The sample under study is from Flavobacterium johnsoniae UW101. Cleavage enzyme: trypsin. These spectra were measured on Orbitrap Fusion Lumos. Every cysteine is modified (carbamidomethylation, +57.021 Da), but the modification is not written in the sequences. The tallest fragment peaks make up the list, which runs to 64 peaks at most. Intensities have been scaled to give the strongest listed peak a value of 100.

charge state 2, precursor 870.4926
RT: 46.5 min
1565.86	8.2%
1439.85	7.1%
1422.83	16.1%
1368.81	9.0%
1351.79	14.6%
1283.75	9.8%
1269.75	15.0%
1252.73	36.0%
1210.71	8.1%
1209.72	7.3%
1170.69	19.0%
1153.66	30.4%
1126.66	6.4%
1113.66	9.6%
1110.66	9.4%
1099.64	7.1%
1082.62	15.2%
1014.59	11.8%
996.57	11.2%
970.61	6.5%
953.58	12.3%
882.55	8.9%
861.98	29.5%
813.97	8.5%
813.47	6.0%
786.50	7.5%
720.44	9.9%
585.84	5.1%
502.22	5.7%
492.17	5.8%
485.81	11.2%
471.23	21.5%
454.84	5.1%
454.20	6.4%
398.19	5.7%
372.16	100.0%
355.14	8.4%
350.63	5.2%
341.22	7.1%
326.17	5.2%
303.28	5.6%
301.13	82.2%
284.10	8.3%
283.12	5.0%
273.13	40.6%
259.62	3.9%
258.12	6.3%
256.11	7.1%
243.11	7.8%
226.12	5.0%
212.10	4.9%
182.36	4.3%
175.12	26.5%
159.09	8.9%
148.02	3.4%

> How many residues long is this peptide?
It contains 15 residues.

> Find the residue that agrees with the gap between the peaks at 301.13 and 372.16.
Observed 71.03, residue mass 71.04, matched to alanine (A).

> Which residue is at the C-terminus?
R, that is, arginine.

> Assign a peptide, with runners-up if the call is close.
NWAVVAEAIQTILRR (99%)

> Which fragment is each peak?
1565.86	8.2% [b14+]
1439.85	7.1% [y13+]
1422.83	16.1% [y13-NH3+]
1368.81	9.0% [y12+]
1351.79	14.6% [y12-NH3+]
1283.75	9.8% [unassigned]
1269.75	15.0% [y11+]
1252.73	36.0% [y11-NH3+]
1210.71	8.1% [unassigned]
1209.72	7.3% [unassigned]
1170.69	19.0% [y10+]
1153.66	30.4% [y10-NH3+]
1126.66	6.4% [unassigned]
1113.66	9.6% [unassigned]
1110.66	9.4% [unassigned]
1099.64	7.1% [y9+]
1082.62	15.2% [y9-NH3+]
1014.59	11.8% [unassigned]
996.57	11.2% [unassigned]
970.61	6.5% [y8+]
953.58	12.3% [y8-NH3+]
882.55	8.9% [y7-NH3+]
861.98	29.5% [prec-NH3++]
813.97	8.5% [y14++ 13C]
813.47	6.0% [y14++]
786.50	7.5% [y6+]
720.44	9.9% [y13++]
585.84	5.1% [y10++]
502.22	5.7% [unassigned]
492.17	5.8% [unassigned]
485.81	11.2% [y8++]
471.23	21.5% [b4+]
454.84	5.1% [unassigned]
454.20	6.4% [b4-NH3+]
398.19	5.7% [unassigned]
372.16	100.0% [b3+]
355.14	8.4% [b3-NH3+]
350.63	5.2% [unassigned]
341.22	7.1% [internal AVVA]
326.17	5.2% [unassigned]
303.28	5.6% [unassigned]
301.13	82.2% [b2+]
284.10	8.3% [b2-NH3+]
283.12	5.0% [b2-H2O+]
273.13	40.6% [a2+]
259.62	3.9% [unassigned]
258.12	6.3% [internal WA]
256.11	7.1% [unassigned]
243.11	7.8% [unassigned]
226.12	5.0% [unassigned]
212.10	4.9% [unassigned]
182.36	4.3% [unassigned]
175.12	26.5% [y1+]
159.09	8.9% [immonium W]
148.02	3.4% [unassigned]

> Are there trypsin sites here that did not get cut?
1; cleavage was missed after R14.

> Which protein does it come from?
Adenylosuccinate lyase (Fjoh_5015, A5F9V7), residues 381 to 395.

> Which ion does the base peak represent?
The identity of the m/z 372.16 peak is b3+: the first 3 residues (NWA), charge 1+.

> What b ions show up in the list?
b2, b3, b4 and b14.